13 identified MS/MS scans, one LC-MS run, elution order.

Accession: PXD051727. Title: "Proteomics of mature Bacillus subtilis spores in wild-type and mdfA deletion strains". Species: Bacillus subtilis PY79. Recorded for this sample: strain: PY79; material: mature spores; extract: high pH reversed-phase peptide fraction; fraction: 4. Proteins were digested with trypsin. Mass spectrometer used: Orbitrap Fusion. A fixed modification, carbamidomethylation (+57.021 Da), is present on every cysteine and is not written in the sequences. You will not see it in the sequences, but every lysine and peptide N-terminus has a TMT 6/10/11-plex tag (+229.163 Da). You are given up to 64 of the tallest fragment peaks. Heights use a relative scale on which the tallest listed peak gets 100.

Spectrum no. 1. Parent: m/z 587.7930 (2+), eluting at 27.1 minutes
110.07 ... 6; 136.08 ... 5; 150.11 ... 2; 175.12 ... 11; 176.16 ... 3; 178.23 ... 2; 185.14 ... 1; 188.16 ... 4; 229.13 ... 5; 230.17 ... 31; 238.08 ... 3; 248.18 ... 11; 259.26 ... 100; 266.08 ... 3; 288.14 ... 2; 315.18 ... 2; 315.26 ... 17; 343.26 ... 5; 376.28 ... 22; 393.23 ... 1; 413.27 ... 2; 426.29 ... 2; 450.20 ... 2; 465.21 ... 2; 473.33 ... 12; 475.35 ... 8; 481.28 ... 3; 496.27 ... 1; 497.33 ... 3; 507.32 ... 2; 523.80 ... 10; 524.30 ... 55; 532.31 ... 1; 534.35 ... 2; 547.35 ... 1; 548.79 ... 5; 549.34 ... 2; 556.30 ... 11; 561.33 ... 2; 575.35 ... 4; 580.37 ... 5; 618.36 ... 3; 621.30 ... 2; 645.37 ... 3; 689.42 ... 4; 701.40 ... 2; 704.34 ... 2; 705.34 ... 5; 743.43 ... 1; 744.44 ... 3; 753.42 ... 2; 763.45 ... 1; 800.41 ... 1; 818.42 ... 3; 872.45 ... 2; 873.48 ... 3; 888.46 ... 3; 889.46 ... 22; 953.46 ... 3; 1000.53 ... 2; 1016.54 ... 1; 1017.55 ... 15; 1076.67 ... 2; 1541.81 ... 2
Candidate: IM[+15.9949]AM[+15.9949]YER (good, 90%)
Modifications: oxidation on M2 and oxidation on M4
Mass error: -0.9 ppm
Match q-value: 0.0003
Ions assigned: 136.08: Imm-Y, 175.12: y1, 230.17: cleaved tag, 315.26: a1, 343.26: b1, 426.29: b2-CH4SO, 450.20: y3-NH3, 497.33: b3-CH4SO, 561.33: b3, 621.30: y5-CH4SO

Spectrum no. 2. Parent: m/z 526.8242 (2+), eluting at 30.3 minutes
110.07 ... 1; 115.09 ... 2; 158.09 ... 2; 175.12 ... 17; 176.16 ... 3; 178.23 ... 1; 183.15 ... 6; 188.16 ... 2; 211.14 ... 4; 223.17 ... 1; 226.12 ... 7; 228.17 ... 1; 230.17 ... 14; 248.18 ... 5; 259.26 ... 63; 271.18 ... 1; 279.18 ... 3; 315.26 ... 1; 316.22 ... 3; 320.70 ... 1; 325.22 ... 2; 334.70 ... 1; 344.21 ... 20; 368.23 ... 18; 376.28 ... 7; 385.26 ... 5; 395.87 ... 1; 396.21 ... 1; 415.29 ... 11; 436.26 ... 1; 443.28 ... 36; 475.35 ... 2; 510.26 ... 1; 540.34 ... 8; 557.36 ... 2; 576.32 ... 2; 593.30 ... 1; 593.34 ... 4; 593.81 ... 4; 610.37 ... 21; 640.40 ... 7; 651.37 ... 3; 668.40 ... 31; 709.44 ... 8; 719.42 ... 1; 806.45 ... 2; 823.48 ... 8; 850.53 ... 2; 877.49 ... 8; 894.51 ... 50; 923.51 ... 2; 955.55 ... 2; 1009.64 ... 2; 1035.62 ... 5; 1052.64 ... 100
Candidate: NVPQPIR (firm, 99%)
Modifications: only the fixed ones
Mass error: -0.3 ppm
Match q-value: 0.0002
Ions assigned: 158.09: y1-NH3, 175.12: y1, 230.17: cleaved tag, 271.18: y2-NH3, 316.22: a1, 344.21: b1, 368.23: y3-NH3, 385.26: y3, 415.29: a2, 436.26: int PQPI, 443.28: b2, 540.34: b3, 593.34: y5-NH3, 610.37: y5, 640.40: a4, 651.37: b4-NH3, 668.40: b4, 709.44: y6, 1052.64: prec

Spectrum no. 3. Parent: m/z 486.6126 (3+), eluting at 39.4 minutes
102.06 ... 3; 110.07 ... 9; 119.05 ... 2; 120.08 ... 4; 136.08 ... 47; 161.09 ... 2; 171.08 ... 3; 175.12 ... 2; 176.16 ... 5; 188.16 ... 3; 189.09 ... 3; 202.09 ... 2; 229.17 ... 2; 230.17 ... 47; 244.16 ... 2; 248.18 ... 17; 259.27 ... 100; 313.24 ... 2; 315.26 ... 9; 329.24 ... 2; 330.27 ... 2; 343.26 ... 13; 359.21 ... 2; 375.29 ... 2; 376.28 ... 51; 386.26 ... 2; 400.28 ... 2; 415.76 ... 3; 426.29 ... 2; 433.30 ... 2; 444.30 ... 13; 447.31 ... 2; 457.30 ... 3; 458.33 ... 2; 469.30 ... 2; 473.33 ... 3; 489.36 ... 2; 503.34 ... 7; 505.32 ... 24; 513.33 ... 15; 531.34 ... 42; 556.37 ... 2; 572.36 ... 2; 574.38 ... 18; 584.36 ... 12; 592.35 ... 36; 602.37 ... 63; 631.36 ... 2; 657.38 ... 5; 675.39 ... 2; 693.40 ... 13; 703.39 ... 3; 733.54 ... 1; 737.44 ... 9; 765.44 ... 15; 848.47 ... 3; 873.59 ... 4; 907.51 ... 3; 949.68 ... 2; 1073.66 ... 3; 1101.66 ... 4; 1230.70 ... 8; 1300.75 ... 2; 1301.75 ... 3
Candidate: ITSAYTSEK (firm, 99%)
Modifications: only the fixed ones
Mass error: -1.3 ppm
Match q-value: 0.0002
Ions assigned: 102.06: Imm-E, 136.08: Imm-Y, 161.09: int TS-CO, 171.08: int TS-H2O, 189.09: int TS, 230.17: cleaved tag, 244.16: y2-H2O++, 315.26: a1, 343.26: b1, 376.28: y1, 426.29: b2-H2O, 444.30: b2, 503.34: a3, 505.32: y2, 513.33: b3-H2O, 531.34: b3, 574.38: a4, 584.36: b4-H2O, 592.35: y3, 602.37: b4, 675.39: y4-H2O, 693.40: y4, 737.44: a5, 765.44: b5, 848.47: b6-H2O

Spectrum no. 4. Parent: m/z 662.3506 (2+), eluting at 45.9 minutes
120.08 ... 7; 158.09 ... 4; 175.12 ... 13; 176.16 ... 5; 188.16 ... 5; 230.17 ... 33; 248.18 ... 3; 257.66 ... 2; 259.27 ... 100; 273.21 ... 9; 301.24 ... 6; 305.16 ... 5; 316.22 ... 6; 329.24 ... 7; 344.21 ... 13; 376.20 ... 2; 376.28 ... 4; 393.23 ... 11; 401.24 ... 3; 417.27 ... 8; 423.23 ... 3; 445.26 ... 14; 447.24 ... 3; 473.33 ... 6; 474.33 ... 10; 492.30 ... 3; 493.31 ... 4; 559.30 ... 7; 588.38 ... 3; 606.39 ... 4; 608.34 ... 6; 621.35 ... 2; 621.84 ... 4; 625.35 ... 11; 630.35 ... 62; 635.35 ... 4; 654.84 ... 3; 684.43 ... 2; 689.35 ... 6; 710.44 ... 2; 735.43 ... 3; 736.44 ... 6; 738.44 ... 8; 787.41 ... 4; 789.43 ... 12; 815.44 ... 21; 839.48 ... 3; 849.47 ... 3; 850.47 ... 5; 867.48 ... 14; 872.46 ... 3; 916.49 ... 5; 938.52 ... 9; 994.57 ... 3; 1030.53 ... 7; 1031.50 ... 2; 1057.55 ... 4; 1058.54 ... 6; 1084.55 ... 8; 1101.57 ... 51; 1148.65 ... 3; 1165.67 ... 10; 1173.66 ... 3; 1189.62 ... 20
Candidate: NTPM[+15.9949]LEAFR (good, 90%)
Modifications: oxidation on M4
Mass error: +0.8 ppm
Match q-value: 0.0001
Ions assigned: 120.08: Imm-F, 158.09: y1-NH3, 175.12: y1, 230.17: cleaved tag, 305.16: y2-NH3, 316.22: a1, 344.21: b1, 376.20: y3-NH3, 393.23: y3, 417.27: a2, 445.26: b2, 625.35: b4-CH4SO, 630.35: prec-CH4SO++, 635.35: y5, 689.35: b4, 738.44: b5-CH4SO, 815.44: y7-CH4SO, 867.48: b6-CH4SO, 916.49: y8-CH4SO, 938.52: b7-CH4SO

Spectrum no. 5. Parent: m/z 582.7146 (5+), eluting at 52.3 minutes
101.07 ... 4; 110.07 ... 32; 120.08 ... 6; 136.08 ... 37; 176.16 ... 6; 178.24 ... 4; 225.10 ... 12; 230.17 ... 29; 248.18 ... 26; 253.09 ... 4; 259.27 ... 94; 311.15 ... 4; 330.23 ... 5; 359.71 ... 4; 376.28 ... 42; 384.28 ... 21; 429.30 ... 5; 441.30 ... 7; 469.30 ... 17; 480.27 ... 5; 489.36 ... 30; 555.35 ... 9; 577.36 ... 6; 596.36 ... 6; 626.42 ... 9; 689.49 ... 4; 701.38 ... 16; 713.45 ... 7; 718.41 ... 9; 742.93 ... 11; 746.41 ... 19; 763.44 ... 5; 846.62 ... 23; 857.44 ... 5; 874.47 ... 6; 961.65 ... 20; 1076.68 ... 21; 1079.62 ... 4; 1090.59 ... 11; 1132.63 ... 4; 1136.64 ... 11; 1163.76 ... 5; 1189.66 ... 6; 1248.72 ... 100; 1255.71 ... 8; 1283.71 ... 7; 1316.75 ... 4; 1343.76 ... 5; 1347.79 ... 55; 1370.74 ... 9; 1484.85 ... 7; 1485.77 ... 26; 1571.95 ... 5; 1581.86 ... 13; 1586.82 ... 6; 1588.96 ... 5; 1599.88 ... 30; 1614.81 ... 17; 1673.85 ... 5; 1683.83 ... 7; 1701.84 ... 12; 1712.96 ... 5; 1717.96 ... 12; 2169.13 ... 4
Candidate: M[+15.9949]VGNYQM[+15.9949]LLNHVGDDDLKK (good, 90%)
Modifications: oxidation on M1 and oxidation on M7
Mass error: -1.0 ppm
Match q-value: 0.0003
Ions assigned: 101.07: Imm-Q, 110.07: Imm-H, 136.08: Imm-Y, 230.17: cleaved tag, 376.28: y1, 469.30: b3-CH4SO, 596.36: y6++, 742.93: y9++, 746.41: b5-CH4SO, 846.62: y3, 874.47: b6-CH4SO, 961.65: y4, 1076.68: y5, 1248.72: y7, 1347.79: y8, 1484.85: y9, 1581.86: y10-NH3, 1701.84: b13-NH3

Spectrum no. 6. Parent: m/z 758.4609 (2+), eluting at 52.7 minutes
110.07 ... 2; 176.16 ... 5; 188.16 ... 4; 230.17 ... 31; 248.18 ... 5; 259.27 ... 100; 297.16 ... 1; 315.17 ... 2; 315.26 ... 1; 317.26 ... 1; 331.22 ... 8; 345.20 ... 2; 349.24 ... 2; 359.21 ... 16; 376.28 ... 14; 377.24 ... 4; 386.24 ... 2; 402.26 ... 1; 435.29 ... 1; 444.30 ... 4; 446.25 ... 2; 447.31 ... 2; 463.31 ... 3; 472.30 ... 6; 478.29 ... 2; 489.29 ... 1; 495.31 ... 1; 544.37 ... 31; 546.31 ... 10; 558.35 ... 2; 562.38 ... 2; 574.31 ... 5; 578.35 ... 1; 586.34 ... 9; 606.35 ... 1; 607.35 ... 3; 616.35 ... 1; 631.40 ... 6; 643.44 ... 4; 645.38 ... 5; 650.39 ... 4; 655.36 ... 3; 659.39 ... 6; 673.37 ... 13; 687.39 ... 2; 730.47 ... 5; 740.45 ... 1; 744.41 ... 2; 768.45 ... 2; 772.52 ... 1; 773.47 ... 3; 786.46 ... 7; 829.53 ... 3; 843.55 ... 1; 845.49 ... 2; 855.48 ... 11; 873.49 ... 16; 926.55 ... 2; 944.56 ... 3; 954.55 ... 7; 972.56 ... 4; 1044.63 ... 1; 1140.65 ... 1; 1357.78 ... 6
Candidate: EINSISVPAK (firm, 99%)
Modifications: only the fixed ones
Mass error: -0.1 ppm
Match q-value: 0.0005
Ions assigned: 230.17: cleaved tag, 297.16: int INS-H2O, 315.17: int INS, 331.22: a1, 359.21: b1, 376.28: y1, 444.30: a2, 447.31: y2, 472.30: b2, 544.37: y3, 558.35: a3, 586.34: b3, 643.44: y4, 645.38: a4, 655.36: b4-H2O, 673.37: b4, 730.47: y5, 768.45: b5-H2O, 786.46: b5, 843.55: y6, 845.49: a6, 855.48: b6-H2O, 873.49: b6, 944.56: a7, 954.55: b7-H2O, 972.56: b7, 1044.63: y8, 1140.65: b9
Another precursor seems to contribute: DTQIGPLVSK (2+), giving 446.25: b2, 463.31: y2, 562.38: y3, 574.31: b3, 687.39: b4, 744.41: b5, 772.52: y5, 829.53: y6

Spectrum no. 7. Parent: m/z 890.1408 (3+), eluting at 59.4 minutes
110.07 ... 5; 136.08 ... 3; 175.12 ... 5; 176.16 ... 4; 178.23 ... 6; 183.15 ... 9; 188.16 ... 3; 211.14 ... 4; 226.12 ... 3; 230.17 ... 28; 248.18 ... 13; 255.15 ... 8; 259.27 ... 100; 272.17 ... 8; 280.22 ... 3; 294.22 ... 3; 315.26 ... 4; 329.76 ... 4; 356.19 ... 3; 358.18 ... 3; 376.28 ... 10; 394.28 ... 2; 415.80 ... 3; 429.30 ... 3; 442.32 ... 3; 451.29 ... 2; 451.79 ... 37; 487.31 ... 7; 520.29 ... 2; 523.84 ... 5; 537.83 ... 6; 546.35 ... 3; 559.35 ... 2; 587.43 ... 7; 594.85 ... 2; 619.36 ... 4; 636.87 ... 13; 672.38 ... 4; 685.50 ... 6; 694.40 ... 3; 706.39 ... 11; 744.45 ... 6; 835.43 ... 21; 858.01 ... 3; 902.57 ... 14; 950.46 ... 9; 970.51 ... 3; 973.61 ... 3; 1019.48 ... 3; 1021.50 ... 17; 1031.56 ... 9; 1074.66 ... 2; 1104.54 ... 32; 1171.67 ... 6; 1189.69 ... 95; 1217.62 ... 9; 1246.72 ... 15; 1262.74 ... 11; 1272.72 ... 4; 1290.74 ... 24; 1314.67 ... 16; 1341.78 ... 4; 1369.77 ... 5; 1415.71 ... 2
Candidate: KVTDATDTPIM[+15.9949]ADESVFTPR (good, 90%)
Modifications: oxidation on M11
Mass error: +6.5 ppm
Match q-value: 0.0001
Ions assigned: 175.12: y1, 183.15: int PI-CO, 211.14: int PI, 230.17: cleaved tag, 255.15: y2-NH3, 272.17: y2, 294.22: b1++, 356.19: y3-NH3, 358.18: int PIM[+15.9949], 394.28: b3++, 451.79: b4++, 487.31: b5++, 520.29: y4, 537.83: b6++, 587.43: b1, 619.36: y5, 636.87: b8-H2O++, 694.40: b9++, 706.39: y6, 835.43: y7, 902.57: b4, 950.46: y8, 973.61: b5, 1021.50: y9, 1074.66: b6, 1104.54: y10-CH4SO, 1171.67: b7-H2O, 1189.69: b7, 1217.62: y11-CH4SO, 1262.74: a8, 1272.72: b8-H2O, 1290.74: b8, 1314.67: y12-CH4SO, 1369.77: b9-H2O, 1415.71: y13-CH4SO

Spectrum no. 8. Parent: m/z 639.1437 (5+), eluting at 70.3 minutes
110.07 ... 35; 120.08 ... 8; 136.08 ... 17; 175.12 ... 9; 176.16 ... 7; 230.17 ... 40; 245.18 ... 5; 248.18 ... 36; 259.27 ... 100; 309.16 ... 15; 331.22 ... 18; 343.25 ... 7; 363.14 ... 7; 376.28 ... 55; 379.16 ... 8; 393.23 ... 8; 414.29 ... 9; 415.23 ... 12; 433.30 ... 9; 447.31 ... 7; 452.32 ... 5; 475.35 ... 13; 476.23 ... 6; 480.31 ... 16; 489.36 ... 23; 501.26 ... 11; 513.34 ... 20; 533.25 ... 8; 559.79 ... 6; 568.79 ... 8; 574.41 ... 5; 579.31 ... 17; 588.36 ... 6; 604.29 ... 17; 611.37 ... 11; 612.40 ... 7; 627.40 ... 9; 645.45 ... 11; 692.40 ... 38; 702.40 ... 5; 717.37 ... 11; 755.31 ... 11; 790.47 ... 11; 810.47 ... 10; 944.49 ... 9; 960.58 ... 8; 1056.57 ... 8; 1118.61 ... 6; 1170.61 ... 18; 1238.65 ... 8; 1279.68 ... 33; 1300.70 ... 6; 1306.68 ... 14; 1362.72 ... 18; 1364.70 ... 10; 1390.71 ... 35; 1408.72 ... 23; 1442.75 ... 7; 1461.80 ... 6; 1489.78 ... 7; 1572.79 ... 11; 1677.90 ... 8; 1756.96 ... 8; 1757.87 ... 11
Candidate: NIVAYHEGGHTVIGLVLDEADM[+15.9949]VHK (good, 90%)
Modifications: oxidation on M22
Mass error: -0.9 ppm
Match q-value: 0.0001
Ions assigned: 110.07: Imm-H, 136.08: Imm-Y, 230.17: cleaved tag, 376.28: y1, 513.34: y2, 612.40: y3, 627.40: b4, 790.47: b5, 810.47: y5-CH4SO, 1056.57: b7, 1170.61: b9, 1238.65: y9-CH4SO, 1390.71: b11-H2O, 1408.72: b11, 1489.78: b12-H2O, 1677.90: b14

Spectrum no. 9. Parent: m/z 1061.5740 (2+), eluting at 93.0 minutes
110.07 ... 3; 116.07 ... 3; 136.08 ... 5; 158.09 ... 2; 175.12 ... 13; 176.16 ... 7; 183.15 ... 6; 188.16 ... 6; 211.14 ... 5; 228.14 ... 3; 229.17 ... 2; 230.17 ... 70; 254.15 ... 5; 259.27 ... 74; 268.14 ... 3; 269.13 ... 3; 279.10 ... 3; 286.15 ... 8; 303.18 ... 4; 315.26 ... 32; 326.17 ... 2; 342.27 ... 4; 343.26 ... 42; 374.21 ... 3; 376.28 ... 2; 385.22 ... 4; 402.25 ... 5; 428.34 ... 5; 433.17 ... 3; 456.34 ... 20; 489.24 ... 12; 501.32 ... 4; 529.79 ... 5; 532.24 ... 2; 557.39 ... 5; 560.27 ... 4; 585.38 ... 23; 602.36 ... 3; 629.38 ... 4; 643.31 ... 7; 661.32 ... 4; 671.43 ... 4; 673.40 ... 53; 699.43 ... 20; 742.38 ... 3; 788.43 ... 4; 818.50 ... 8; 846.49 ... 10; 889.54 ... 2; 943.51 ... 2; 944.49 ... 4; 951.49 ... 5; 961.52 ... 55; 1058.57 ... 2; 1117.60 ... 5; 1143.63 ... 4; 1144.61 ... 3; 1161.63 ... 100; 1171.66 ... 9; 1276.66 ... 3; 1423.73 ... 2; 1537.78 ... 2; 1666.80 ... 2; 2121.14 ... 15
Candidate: ILENFDPIYDATVVQR (firm, 99%)
Modifications: only the fixed ones
Mass error: +1.2 ppm
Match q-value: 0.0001
Ions assigned: 136.08: Imm-Y, 158.09: y1-NH3, 175.12: y1, 183.15: int PI-CO, 211.14: int PI, 228.14: int VQ, 230.17: cleaved tag, 279.10: int YD, 286.15: y2-NH3, 303.18: y2, 315.26: a1, 326.17: int DPI, 343.26: b1, 374.21: int PIY, 385.22: y3-NH3, 402.25: y3, 428.34: a2, 456.34: b2, 489.24: int DPIY, 501.32: y4, 557.39: a3, 560.27: int PIYDA, 585.38: b3, 602.36: y5, 661.32: int PIYDAT, 671.43: a4, 673.40: y6, 699.43: b4, 788.43: y7, 818.50: a5, 846.49: b5, 943.51: b6-H2O, 944.49: b6-NH3, 951.49: y8, 961.52: b6, 1058.57: b7, 1144.61: y10-NH3, 1161.63: y10, 1171.66: b8, 1276.66: y11, 1423.73: y12, 1537.78: y13, 1666.80: y14

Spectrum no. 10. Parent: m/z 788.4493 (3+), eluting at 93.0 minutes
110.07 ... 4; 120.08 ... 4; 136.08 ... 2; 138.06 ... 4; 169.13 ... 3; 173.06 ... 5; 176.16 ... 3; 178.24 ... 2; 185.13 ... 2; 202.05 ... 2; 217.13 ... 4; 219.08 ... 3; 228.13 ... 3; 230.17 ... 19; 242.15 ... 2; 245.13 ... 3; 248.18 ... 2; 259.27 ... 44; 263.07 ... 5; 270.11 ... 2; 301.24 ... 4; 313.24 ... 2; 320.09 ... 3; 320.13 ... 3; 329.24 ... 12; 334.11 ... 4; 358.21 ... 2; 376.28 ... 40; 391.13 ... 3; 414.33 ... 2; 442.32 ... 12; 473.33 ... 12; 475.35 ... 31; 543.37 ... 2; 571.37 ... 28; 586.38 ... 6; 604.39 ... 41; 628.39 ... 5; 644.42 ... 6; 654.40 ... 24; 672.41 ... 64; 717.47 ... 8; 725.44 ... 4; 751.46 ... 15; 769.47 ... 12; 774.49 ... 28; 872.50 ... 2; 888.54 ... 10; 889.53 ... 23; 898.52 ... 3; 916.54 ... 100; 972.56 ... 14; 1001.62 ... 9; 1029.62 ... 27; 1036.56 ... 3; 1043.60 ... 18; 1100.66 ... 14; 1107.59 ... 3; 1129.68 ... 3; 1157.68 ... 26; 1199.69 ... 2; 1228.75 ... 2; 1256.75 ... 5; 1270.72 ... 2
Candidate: VIETPFIAGVAM[+15.9949]DGIEVK (firm, 99%)
Modifications: oxidation on M12
Mass error: +1.6 ppm
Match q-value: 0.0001
Ions assigned: 120.08: Imm-F, 173.06: int DG, 185.13: int IA, 217.13: int PF-CO, 219.08: int AM[+15.9949], 228.13: int AGV, 230.17: cleaved tag, 242.15: int IAG, 245.13: int PF, 263.07: int M[+15.9949]D, 301.24: a1, 320.09: int M[+15.9949]DG, 329.24: b1, 334.11: int AM[+15.9949]D, 358.21: int PFI, 376.28: y1, 391.13: int AM[+15.9949]DG, 414.33: a2, 442.32: b2, 475.35: y2, 543.37: a3, 571.37: b3, 586.38: y3-H2O, 604.39: y3, 644.42: a4, 654.40: b4-H2O, 672.41: b4, 717.47: y4, 751.46: b5-H2O, 769.47: b5, 774.49: y5, 888.54: a6, 889.53: y6, 898.52: b6-H2O, 916.54: b6, 972.56: y7-CH4SO, 1001.62: a7, 1029.62: b7, 1036.56: y7, 1043.60: y8-CH4SO, 1100.66: b8, 1107.59: y8, 1129.68: a9, 1157.68: b9, 1199.69: y10-CH4SO, 1228.75: a10, 1256.75: b10, 1270.72: y11-CH4SO

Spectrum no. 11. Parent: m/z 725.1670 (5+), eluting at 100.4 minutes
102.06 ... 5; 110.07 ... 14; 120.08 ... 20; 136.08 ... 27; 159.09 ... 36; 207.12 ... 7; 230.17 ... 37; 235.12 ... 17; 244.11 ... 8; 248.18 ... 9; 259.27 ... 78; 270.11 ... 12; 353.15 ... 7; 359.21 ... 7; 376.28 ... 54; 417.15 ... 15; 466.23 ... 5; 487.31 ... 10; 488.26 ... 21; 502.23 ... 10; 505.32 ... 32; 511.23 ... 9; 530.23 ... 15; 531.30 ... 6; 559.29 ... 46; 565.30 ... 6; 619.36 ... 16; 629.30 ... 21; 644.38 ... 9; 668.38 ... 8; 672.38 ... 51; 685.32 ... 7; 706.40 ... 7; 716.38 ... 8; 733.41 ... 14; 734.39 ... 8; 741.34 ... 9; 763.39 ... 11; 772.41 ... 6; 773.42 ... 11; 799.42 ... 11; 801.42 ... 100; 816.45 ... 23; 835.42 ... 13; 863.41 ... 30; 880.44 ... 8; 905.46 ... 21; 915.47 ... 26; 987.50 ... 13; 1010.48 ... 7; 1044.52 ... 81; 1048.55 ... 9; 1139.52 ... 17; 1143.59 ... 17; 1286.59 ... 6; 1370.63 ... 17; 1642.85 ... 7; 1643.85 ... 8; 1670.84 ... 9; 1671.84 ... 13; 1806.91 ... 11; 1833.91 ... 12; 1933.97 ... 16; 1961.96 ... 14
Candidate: EEALEWGVLPGDM[+15.9949]IVPHFEFTVM[+15.9949]NNEK (firm, 99%)
Modifications: oxidation on M13 and oxidation on M23
Mass error: +1.4 ppm
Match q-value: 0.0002
Ions assigned: 102.06: Imm-E, 110.07: Imm-H, 120.08: Imm-F, 159.09: Imm-W, 207.12: int PH-CO, 230.17: cleaved tag, 235.12: int PH, 244.11: int WG, 270.11: int PGD, 359.21: b1, 376.28: y1, 417.15: int PGDM[+15.9949], 487.31: y2-H2O, 488.26: b2, 505.32: y2, 511.23: int PHFE, 530.23: int PGDM[+15.9949]I, 531.30: a3, 559.29: b3, 619.36: y3, 629.30: int PGDM[+15.9949]IV, 644.38: a4, 672.38: b4, 716.38: y4-NH3, 733.41: y4, 773.42: a5, 801.42: b5, 816.45: y5-CH4SO, 863.41: y5-NH3, 880.44: y5, 987.50: b6, 1044.52: b7, 1143.59: b8

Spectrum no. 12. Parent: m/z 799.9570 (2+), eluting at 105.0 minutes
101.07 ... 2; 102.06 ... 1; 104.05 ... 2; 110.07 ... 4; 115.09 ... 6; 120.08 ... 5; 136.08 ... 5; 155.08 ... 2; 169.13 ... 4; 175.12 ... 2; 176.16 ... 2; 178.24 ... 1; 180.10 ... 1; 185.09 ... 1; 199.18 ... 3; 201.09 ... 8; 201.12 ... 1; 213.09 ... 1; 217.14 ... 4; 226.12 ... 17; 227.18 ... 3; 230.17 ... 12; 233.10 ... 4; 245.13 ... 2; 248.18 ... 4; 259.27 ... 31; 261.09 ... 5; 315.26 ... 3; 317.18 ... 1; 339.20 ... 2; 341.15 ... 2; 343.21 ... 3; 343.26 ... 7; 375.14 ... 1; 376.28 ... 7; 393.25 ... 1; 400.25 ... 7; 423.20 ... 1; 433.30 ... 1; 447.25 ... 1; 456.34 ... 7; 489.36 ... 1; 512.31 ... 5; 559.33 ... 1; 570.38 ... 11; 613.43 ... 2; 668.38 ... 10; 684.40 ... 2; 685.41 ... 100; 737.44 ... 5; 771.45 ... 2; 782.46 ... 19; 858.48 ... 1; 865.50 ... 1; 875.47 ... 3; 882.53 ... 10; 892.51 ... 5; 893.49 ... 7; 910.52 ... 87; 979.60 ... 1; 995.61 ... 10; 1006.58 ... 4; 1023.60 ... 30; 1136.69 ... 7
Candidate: LLNDPQLILMEA (firm, 99%)
Modifications: only the fixed ones
Mass error: +2.6 ppm
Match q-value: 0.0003
Ions assigned: 101.07: Imm-Q, 102.06: Imm-E, 104.05: Imm-M, 185.09: int DP-CO, 199.18: int LI-CO, 201.09: y2-H2O, 213.09: int DP, 217.14: int LM-CO, 226.12: int PQ, 227.18: int LI, 230.17: cleaved tag, 233.10: int ME-CO, 245.13: int LM, 261.09: int ME, 315.26: a1, 339.20: int PQL, 341.15: int DPQ, 343.26: b1, 456.34: b2, 570.38: b3, 668.38: b4-NH3, 685.41: b4, 782.46: b5, 882.53: a6, 892.51: b6-H2O, 893.49: b6-NH3, 910.52: b6, 995.61: a7, 1006.58: b7-NH3, 1023.60: b7, 1136.69: b8

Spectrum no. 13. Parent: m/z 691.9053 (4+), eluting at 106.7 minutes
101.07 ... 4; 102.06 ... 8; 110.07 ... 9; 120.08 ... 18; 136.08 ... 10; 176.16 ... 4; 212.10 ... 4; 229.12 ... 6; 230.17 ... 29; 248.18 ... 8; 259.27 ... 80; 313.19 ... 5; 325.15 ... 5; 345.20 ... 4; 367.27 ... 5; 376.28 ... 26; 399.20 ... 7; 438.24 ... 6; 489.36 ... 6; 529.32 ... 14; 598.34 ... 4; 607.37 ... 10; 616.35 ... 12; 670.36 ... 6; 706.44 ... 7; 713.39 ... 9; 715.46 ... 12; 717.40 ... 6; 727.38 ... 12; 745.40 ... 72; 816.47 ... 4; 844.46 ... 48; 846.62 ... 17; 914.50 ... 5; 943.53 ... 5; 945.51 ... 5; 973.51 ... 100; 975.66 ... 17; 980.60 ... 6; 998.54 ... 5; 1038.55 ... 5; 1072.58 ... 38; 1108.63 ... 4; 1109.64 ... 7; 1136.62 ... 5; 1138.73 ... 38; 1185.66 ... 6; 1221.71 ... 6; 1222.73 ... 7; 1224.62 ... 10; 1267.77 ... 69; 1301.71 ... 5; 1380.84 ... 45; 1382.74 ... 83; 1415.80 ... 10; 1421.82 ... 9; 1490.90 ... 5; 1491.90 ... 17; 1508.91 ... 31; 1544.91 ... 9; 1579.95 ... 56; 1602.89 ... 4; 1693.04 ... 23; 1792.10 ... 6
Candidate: EGISEVEVLAQIEYELKK (firm, 99%)
Modifications: only the fixed ones
Mass error: +1.5 ppm
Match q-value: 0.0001
Ions assigned: 101.07: Imm-Q, 102.06: Imm-E, 136.08: Imm-Y, 229.12: int EV, 230.17: cleaved tag, 313.19: int LAQ, 367.27: y2++, 376.28: y1, 529.32: b3, 598.34: b4-H2O, 616.35: b4, 717.40: a5, 727.38: b5-H2O, 745.40: b5, 816.47: a6, 844.46: b6, 846.62: y3, 945.51: a7, 973.51: b7, 975.66: y4, 1072.58: b8, 1109.64: y15-H2O++, 1138.73: y5, 1185.66: b9, 1267.77: y6, 1380.84: y7, 1490.90: y8-H2O, 1491.90: y8-NH3, 1508.91: y8, 1579.95: y9, 1693.04: y10, 1792.10: y11